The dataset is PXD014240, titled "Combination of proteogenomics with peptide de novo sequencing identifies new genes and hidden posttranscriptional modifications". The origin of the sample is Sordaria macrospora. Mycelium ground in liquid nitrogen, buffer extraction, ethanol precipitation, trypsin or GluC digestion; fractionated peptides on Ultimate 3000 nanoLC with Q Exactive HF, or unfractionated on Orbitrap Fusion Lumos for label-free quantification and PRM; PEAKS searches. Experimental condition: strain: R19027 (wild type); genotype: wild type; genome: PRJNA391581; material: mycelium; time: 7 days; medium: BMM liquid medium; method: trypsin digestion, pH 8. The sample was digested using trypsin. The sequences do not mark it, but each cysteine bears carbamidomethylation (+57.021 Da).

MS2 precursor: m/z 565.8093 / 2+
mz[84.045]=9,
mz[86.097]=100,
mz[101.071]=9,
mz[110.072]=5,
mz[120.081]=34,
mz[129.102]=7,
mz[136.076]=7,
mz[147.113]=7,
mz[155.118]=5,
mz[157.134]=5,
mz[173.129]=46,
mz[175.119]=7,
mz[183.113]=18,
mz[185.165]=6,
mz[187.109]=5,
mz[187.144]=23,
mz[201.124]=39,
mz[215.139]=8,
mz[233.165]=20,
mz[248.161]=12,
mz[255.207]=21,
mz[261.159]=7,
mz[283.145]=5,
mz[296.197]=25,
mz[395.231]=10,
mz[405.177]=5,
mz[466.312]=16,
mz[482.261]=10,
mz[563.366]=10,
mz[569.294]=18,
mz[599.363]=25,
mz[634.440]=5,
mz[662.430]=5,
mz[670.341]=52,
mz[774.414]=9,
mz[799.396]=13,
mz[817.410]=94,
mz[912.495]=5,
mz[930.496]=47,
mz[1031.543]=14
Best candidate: VTIFTSSFTK (prob. 0.99)
Monoisotopic mass: 1129.6019 Da | Error: +1.9 ppm | Cleavages seen: 9 of 9 | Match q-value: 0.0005 | Protein: Aminopeptidase (SMACR_00380, A0A8S8ZP02) | Organism: Sordaria macrospora | Neutral mass: 1129.604 Da | Order not fixed by the main ion series: none
Peak labels:
mz[84.045]=9 [n/a],
mz[86.097]=100 [L/I immonium],
mz[101.071]=9 [n/a],
mz[110.072]=5 [n/a],
mz[120.081]=34 [F immonium],
mz[129.102]=7 [y(1)-H2O],
mz[136.076]=7 [n/a],
mz[147.113]=7 [y(1)],
mz[155.118]=5 [n/a],
mz[157.134]=5 [n/a],
mz[173.129]=46 [a(2)],
mz[175.119]=7 [n/a],
mz[183.113]=18 [b(2)-H2O],
mz[185.165]=6 [n/a],
mz[187.109]=5 [n/a],
mz[187.144]=23 [int TI-CO],
mz[201.124]=39 [b(2)],
mz[215.139]=8 [int TI],
mz[233.165]=20 [int IF-CO],
mz[248.161]=12 [y(2)],
mz[255.207]=21 [n/a],
mz[261.159]=7 [int IF],
mz[283.145]=5 [n/a],
mz[296.197]=25 [b(3)-H2O],
mz[395.231]=10 [y(3)],
mz[405.177]=5 [n/a],
mz[466.312]=16 [n/a],
mz[482.261]=10 [y(4)],
mz[563.366]=10 [n/a],
mz[569.294]=18 [y(5)],
mz[599.363]=25 [n/a],
mz[634.440]=5 [n/a],
mz[662.430]=5 [n/a],
mz[670.341]=52 [y(6)],
mz[774.414]=9 [n/a],
mz[799.396]=13 [y(7)-H2O],
mz[817.410]=94 [y(7)],
mz[912.495]=5 [n/a],
mz[930.496]=47 [y(8)],
mz[1031.543]=14 [y(9)]